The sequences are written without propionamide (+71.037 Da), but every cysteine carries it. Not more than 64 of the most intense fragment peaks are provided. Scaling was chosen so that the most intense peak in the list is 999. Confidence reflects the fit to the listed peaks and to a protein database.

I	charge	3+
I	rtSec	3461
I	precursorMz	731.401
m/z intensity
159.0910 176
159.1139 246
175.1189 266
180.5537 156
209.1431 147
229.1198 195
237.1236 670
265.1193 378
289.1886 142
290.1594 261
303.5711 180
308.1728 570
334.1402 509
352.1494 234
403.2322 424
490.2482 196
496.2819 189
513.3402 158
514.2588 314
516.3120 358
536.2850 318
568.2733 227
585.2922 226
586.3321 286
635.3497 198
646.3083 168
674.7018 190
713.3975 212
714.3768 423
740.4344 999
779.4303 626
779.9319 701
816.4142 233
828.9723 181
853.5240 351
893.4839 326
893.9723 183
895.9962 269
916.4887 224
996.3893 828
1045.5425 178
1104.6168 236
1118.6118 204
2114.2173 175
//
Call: GIHVEVPAAE[Methyl]ANHLGPLQVAR
Reliability: 35%
Other contenders: other, probability 65%
Neutral mass: 2191.181 Da
Labelled peaks: 175.12 = y1 | 290.16 = b3-H2O | 308.17 = b3 | 536.29 = b5 | 568.27 = internal PAAE[Methyl]AN | 635.35 = b6 | 674.70 = y19^3+ | 740.43 = y7 | 779.43 = y15^2+ | 779.93 = y15^2+ M+1 | 828.97 = y16^2+ | 853.52 = y8 | 893.48 = y17^2+ | 1104.62 = y10

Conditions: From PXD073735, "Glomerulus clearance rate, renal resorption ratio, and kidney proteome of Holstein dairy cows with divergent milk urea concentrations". The sample originates from Bos taurus. Conditions of this sample: strain: German Holstein; material: kidney cortex and medulla; medium: total mixed ration, 15% crude protein. The sample was digested using trypsin. Analysis was carried out on Q Exactive HF.